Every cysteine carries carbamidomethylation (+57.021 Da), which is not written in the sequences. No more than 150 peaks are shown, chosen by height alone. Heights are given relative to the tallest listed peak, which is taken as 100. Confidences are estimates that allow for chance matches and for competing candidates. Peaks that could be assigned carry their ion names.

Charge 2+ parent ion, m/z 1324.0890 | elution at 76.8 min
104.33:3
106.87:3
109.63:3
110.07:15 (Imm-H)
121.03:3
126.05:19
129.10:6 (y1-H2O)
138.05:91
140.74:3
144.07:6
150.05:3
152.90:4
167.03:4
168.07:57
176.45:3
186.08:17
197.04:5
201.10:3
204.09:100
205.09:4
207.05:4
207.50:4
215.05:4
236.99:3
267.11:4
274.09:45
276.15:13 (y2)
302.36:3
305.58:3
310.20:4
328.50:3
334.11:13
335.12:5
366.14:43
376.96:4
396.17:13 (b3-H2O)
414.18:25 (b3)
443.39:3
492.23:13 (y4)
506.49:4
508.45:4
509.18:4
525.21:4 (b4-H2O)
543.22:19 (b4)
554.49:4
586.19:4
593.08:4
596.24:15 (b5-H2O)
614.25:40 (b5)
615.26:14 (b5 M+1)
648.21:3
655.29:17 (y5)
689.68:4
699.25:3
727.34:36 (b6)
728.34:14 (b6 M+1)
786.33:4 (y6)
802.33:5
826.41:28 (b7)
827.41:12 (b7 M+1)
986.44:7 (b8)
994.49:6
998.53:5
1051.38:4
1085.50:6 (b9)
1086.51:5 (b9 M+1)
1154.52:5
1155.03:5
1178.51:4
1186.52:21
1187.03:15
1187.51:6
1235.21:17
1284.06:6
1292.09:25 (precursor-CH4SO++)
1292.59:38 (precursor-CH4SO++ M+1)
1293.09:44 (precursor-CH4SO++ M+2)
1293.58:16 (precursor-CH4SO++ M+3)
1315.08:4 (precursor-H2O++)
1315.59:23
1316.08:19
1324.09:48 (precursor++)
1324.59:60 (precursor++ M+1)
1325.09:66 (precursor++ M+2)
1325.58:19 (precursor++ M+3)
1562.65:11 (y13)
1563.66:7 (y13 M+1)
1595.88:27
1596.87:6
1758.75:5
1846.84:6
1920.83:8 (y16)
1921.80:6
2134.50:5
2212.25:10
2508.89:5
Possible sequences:
1. EFHEAIVCVGM(ox)DKSEIMYTDEK | 0.75
2. EFHEAIVCVGMDKSEIM(ox)YTDEK | 0.20
The peaks do not settle the modification site.

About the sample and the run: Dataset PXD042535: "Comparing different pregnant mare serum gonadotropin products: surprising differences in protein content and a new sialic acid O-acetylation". The sample was prepared from Equus caballus. Recorded for this sample: material: pregnant mare serum gonadotropin product; product: company D. Protease: trypsin. Measurements were performed with Q Exactive as the instrument.